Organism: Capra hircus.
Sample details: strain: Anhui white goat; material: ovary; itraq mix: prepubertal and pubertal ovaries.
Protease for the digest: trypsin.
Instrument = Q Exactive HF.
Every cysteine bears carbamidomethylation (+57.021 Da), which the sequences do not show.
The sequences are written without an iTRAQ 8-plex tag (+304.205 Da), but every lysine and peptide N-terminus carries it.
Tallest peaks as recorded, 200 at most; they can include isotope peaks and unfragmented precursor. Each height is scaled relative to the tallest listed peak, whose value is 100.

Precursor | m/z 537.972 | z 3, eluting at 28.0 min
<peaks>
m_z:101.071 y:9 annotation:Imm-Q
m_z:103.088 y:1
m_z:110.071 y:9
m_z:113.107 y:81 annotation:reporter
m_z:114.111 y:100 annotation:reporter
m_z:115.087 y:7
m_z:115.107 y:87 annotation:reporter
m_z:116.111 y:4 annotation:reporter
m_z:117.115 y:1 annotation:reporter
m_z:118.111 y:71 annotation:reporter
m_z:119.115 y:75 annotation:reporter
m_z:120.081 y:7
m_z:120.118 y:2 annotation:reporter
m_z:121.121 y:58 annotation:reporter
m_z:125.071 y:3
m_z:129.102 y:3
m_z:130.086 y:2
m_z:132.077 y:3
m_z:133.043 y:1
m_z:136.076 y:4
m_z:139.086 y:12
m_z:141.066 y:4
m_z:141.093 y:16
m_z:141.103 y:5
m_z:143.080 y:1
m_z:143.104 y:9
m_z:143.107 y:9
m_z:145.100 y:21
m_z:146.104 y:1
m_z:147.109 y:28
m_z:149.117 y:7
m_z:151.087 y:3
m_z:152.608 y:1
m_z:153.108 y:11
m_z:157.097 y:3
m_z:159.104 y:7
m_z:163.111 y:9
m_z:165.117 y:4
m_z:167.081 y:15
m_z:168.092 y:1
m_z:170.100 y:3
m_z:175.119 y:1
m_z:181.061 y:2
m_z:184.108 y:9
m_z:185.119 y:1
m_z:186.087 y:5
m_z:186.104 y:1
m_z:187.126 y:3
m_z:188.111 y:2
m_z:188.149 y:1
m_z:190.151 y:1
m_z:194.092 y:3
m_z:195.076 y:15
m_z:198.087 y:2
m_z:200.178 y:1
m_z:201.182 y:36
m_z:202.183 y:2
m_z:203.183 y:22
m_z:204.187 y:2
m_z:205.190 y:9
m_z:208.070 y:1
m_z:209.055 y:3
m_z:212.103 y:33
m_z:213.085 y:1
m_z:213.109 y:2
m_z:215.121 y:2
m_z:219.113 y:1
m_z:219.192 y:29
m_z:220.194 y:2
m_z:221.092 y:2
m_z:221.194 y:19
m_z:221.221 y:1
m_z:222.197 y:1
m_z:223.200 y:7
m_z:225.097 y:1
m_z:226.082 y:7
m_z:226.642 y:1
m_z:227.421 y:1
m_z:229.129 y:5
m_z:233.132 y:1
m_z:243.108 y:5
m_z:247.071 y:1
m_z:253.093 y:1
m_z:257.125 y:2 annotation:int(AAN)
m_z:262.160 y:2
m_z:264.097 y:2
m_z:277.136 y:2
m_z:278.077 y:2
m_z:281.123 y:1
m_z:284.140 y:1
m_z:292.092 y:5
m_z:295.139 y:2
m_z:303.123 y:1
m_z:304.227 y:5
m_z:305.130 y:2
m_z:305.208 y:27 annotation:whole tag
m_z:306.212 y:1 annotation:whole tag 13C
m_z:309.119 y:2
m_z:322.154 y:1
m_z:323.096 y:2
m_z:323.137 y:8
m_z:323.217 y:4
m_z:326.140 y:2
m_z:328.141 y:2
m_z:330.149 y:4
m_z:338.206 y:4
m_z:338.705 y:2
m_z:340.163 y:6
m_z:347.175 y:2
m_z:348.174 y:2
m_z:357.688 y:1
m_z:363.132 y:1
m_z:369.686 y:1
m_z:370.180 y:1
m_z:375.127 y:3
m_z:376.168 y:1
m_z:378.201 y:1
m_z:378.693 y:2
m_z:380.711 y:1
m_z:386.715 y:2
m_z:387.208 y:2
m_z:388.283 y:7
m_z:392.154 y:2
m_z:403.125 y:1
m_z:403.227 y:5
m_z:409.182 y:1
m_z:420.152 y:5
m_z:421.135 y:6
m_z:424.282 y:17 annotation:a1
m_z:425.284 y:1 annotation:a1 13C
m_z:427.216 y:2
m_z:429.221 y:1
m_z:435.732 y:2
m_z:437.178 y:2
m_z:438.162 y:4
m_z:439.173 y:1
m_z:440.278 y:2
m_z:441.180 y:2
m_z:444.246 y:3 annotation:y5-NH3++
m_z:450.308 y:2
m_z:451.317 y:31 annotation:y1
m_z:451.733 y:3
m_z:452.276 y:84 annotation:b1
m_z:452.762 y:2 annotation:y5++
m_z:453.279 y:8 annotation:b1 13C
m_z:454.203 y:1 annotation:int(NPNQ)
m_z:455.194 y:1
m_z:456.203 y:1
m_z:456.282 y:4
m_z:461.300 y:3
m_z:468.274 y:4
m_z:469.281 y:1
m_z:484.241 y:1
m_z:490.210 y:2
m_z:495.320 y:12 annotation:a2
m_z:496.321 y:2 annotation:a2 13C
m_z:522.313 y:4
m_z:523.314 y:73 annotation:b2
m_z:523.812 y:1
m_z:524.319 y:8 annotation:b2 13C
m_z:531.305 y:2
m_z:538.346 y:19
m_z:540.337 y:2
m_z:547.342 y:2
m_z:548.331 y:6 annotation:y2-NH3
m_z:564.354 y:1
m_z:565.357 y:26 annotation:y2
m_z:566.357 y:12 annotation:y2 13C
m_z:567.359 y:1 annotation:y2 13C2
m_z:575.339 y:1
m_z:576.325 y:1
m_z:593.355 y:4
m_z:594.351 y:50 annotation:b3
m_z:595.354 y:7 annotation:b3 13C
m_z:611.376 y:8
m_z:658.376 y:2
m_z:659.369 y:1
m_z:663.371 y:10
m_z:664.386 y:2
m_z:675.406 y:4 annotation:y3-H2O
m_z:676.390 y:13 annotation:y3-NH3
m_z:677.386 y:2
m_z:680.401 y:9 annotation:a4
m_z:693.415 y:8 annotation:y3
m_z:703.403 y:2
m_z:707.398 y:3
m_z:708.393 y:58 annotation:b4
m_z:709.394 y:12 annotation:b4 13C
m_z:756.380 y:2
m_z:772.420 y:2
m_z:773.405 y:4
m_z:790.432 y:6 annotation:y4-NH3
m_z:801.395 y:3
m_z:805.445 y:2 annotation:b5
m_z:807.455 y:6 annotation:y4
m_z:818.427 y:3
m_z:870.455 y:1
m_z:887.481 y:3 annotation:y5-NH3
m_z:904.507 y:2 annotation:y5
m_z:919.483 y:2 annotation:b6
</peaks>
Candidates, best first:
- FAANPNQNK	0.99
PTMs: only the fixed ones; Calculated monoisotopic mass: 1610.8990 Da; Share of listed intensity explained: 59%; Stretches of unproven order: none